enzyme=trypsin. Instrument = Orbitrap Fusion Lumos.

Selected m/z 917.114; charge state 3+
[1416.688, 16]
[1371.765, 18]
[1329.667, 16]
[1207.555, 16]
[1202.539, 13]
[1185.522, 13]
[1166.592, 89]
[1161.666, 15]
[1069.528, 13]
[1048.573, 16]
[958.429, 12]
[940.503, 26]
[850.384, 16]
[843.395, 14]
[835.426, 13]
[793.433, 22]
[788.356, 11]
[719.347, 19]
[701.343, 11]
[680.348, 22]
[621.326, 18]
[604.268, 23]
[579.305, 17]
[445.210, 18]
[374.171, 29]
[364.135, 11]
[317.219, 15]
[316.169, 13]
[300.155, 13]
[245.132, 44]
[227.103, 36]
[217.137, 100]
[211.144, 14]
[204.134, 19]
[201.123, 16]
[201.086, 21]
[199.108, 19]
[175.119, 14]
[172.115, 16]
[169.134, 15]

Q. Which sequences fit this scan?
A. MIAEVDTTNSGTISYPEFLTMMLGK
Chance of being right: 99%
Competing matches: n/a

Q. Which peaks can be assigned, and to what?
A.
- internal PE-CO, 199.108
- internal AE, 201.086
- internal IS, 201.123
- y2, 204.134
- a2, 217.137
- internal PE, 227.103
- b2, 245.132
- internal AEV, 300.155
- b3, 316.169
- y3, 317.219
- internal TMM, 364.135
- internal PEF, 374.171
- b4, 445.210
- y5, 579.305
- y6, 680.348
- internal PEFLTM, 719.347
- y7, 793.433
- y15-H2O²⁺, 835.426
- b8-H2O, 843.395
- y8, 940.503
- b9-NH3, 958.429
- y9, 1069.528
- y10, 1166.592
- b12-H2O, 1202.539
- y11, 1329.667
- y12, 1416.688

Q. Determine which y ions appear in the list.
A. y2, y3, y5, y6, y7, y8, y9, y10, y11 and y12.

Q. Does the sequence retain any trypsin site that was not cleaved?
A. No, none.

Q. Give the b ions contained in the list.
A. b2, b3 and b4.

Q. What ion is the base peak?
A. The ion at m/z 217.137 is a2, corresponding to the first 2 residues (MI), charge 1+, minus CO.